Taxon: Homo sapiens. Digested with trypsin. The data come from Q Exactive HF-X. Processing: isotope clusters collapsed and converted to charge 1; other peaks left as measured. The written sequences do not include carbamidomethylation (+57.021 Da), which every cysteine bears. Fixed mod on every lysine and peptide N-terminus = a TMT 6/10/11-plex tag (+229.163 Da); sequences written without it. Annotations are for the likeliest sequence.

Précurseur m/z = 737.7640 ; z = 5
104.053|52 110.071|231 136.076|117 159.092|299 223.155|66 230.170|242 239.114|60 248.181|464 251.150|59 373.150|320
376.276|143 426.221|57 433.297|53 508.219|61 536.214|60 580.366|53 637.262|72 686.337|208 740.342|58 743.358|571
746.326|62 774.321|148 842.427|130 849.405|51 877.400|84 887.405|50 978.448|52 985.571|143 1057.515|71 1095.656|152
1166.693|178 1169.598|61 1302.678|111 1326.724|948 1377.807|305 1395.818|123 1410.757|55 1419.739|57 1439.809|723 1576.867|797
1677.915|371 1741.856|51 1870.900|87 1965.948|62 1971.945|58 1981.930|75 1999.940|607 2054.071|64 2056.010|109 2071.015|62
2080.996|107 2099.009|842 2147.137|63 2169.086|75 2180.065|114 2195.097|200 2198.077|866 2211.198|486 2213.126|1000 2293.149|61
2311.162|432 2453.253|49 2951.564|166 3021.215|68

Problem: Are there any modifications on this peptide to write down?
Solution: None to report.

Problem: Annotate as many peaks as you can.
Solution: {"immonium M": 104.053, "immonium H": 110.071, "immonium Y": 136.076, "immonium W": 159.092, "tag ion": 230.170, "y3": 426.221, "y5": 686.337, "b4": 740.342, "y6": 743.358, "y7": 842.427, "a5": 849.405, "b5": 877.400, "b6": 978.448, "y9": 1057.515, "b10": 1741.856, "b11": 1870.900, "a12": 1971.945, "b12-H2O": 1981.930, "b12": 1999.940, "a13": 2071.015, "b13-H2O": 2080.996, "b13": 2099.009, "b14-H2O": 2180.065, "b14": 2198.077, "b15-H2O": 2293.149, "b15": 2311.162}

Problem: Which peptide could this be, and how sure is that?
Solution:
* DEHEHTYQDKEEVVLWMNTVGPYHNR - 0.99

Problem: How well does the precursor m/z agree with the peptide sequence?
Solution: The mass error is +0.1 ppm, as the calculated m/z is 737.7639.

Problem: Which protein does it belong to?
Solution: Transmembrane 9 superfamily member 3 (TM9SF3, Q9HD45), residues 29 to 54.

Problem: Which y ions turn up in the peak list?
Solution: y3, y5, y6, y7 and y9.

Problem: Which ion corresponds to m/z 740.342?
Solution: The peak at m/z 740.342 is the ion b4, which here means the first 4 residues (DEHE), charge 1+.